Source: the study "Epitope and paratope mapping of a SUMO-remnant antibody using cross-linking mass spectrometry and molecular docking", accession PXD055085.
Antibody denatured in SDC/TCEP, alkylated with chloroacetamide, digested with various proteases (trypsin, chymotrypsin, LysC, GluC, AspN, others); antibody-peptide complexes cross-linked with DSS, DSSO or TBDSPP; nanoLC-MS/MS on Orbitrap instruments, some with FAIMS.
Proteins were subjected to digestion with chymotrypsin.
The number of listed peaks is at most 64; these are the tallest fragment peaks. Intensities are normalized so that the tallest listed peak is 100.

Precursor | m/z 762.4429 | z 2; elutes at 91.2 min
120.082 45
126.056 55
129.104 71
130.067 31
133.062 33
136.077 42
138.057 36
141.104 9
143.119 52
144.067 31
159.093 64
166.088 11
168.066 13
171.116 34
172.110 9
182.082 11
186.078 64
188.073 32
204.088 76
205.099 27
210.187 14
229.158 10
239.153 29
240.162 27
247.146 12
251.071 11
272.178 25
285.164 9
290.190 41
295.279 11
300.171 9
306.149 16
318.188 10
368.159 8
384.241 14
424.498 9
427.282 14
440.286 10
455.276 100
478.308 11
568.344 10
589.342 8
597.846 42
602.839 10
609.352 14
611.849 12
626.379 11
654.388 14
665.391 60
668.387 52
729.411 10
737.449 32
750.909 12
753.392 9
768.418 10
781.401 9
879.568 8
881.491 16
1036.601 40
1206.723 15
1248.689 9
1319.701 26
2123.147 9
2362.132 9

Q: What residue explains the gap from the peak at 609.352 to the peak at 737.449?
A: With a residue mass of 128.095, lysine (K) matches the gap of 128.097.

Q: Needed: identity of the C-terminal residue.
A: Leucine or isoleucine (L/I).

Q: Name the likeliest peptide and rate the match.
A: VRQAPGKGLEWIGI
How sure: 0.99
Runners-up: none close

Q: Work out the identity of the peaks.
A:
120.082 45 ?
126.056 55 ?
129.104 71 ?
130.067 31 ?
133.062 33 ?
136.077 42 ?
138.057 36 ?
141.104 9 ?
143.119 52 ?
144.067 31 ?
159.093 64 W immonium
166.088 11 ?
168.066 13 ?
171.116 34 y2-H2O
172.110 9 ?
182.082 11 ?
186.078 64 ?
188.073 32 ?
204.088 76 ?
205.099 27 ?
210.187 14 ?
229.158 10 ?
239.153 29 b2-NH3
240.162 27 ?
247.146 12 ?
251.071 11 ?
272.178 25 ?
285.164 9 ?
290.190 41 ?
295.279 11 ?
300.171 9 ?
306.149 16 ?
318.188 10 ?
368.159 8 ?
384.241 14 b3
424.498 9 ?
427.282 14 a4
440.286 10 ?
455.276 100 b4
478.308 11 ?
568.344 10 ?
589.342 8 ?
597.846 42 ?
602.839 10 b11-H2O^2
609.352 14 b6
611.849 12 b11^2
626.379 11 ?
654.388 14 ?
665.391 60 ?
668.387 52 b12^2
729.411 10 ?
737.449 32 b7
750.909 12 ?
753.392 9 ?
768.418 10 ?
781.401 9 ?
879.568 8 ?
881.491 16 ?
1036.601 40 b10
1206.723 15 ?
1248.689 9 ?
1319.701 26 ?
2123.147 9 ?
2362.132 9 ?

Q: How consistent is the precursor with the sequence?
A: With a calculated m/z of 762.4383, the error comes to +6.1 ppm.

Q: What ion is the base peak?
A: Peak at m/z 455.276, assigned b4: the first 4 residues (VRQA), charge 1+.

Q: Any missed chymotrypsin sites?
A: n = 2; after L9 and W11.

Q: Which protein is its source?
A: Ig heavy chain V-A1 region BS-5 (P01826, Oryctolagus cuniculus), residues 36 to 49; number of other genes with the same peptide: 8.